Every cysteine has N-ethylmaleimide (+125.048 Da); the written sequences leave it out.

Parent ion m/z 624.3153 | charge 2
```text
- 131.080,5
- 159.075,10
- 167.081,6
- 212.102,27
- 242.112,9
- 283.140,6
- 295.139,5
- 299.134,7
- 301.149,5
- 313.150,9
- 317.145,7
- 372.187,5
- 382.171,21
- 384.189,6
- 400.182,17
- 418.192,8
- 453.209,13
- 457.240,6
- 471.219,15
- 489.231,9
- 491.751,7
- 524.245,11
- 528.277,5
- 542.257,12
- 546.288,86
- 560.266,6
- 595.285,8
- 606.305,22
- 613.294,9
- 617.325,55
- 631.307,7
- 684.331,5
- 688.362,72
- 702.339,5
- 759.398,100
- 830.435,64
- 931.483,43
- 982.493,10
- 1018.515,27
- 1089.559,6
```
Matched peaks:
y6: 546.288
y7 +A: 617.325
y8 +A: 688.362
y9 +A: 759.398
y10 +A: 830.435
y11 +T: 931.483
y12 +S: 1018.515
y13 +A: 1089.559
b2 +AS: 159.075
b4 +AS: 317.145
b5 +T: 418.192
b6 +A: 489.231
b7 +A: 560.266
b8 +A: 631.307
b9 +A: 702.339
y6-H2O: 528.277
y11-H2O(2+): 457.240
b3-H2O: 212.102
b4-H2O: 299.134
b5-H2O: 400.182
b6-H2O: 471.219
b7-H2O: 542.257
b8-H2O: 613.294
b9-H2O: 684.331
a2: 131.080
internal PGS: 242.112
internal APGS: 313.150
Match: ASASTAAAAPGSASK - 0.99
Chemical formula: C50H86N16O21
Calculated monoisotopic mass: 1246.6153 Da
Precursor mass error: +0.6 ppm
Matched intensity: 83%
Bond coverage: 8 of 14
Precursor neutral mass: 1246.616 Da

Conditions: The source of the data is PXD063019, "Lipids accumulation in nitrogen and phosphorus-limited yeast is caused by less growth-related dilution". The study's record names Yarrowia lipolytica and Rhodotorula toruloides. The sample: strain: IFO0880; material: cells; method: label-free data-dependent acquisition, Orbitrap Fusion Lumos. Protease used: trypsin. The fragments were produced by HCD.